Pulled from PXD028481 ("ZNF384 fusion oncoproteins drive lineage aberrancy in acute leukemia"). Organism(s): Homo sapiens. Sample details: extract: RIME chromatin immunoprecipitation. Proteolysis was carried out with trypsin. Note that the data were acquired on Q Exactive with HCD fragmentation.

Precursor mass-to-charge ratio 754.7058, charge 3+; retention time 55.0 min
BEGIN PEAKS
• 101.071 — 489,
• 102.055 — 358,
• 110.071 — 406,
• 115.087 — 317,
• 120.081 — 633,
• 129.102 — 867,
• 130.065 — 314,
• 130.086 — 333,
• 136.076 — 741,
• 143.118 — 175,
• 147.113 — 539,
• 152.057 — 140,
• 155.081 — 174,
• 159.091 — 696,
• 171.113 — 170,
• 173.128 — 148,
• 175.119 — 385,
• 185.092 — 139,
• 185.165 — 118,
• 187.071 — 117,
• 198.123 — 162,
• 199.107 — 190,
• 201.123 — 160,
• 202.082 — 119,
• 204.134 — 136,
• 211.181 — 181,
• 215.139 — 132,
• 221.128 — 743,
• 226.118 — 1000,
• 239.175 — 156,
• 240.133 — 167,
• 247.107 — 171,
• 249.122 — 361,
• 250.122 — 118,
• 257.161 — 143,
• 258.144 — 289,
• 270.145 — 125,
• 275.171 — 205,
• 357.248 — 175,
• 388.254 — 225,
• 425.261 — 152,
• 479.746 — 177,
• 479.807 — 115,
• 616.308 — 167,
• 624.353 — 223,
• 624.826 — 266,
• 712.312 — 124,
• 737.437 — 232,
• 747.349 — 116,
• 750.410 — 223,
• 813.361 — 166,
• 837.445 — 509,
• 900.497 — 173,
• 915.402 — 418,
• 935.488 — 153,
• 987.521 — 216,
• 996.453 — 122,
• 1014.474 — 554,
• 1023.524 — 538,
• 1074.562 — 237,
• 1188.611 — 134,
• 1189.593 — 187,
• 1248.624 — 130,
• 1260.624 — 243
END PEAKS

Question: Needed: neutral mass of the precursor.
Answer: With 1.00728 as the proton mass, (m/z − 1.00728) × 3 = 2261.096 Da.

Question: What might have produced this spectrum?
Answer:
- TPQKEESDVPQWSSQFLQK [secure, 99%]

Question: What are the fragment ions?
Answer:
* 101.071 = imm(Q)
* 102.055 = imm(E)
* 120.081 = imm(F)
* 129.102 = y1-H2O
* 130.086 = y1-NH3
* 147.113 = y1
* 159.091 = imm(W)
* 171.113 = a2
* 199.107 = b2
* 257.161 = y2-H2O
* 258.144 = y2-NH3
* 275.171 = y2
* 388.254 = y3
* 616.308 = y10-NH3++
* 624.826 = y10++
* 750.410 = y6
* 837.445 = y7
* 915.402 = b8
* 996.453 = b9-H2O
* 1014.474 = b9
* 1023.524 = y8
* 1248.624 = y10

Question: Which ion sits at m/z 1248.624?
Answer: The peak at m/z 1248.624 is assigned to y10, which represents the last 10 residues (PQWSSQFLQK), charge 1+.

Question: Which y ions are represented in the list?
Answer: y1, y2, y3, y6, y7, y8 and y10.